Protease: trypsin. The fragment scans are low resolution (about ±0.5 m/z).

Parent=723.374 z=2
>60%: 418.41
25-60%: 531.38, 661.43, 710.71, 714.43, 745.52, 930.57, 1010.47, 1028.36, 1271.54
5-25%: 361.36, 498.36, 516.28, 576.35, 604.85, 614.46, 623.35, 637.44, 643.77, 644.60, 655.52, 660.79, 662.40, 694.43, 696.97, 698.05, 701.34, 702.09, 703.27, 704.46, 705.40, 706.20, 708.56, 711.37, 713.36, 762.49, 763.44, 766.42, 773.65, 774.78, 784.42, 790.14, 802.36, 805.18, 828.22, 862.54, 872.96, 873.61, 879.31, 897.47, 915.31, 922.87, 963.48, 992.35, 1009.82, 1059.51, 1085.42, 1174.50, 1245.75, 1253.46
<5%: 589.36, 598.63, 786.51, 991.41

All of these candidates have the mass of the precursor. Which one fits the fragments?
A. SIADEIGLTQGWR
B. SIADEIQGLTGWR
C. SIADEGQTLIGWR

It's C: SIADEGQTLIGWR. The b and y ion matches total 11 for A, 11 for B and 18 for C.

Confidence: 0.99
Fragment assignments:
418.41  y3
714.43  p-H2O^2+
1010.47  b10-H2O
1028.36  b10
531.38  y4
930.57  y8
1271.54  b12
745.52  y6
623.35  y11^2+
915.31  b9
873.61  y7
897.47  b9-H2O
701.34  b7
644.60  y5
361.36  y2
1174.50  y10
1085.42  b11
1245.75  y11
1059.51  y9
784.42  b8-H2O
516.28  b5
802.36  b8
498.36  b5-H2O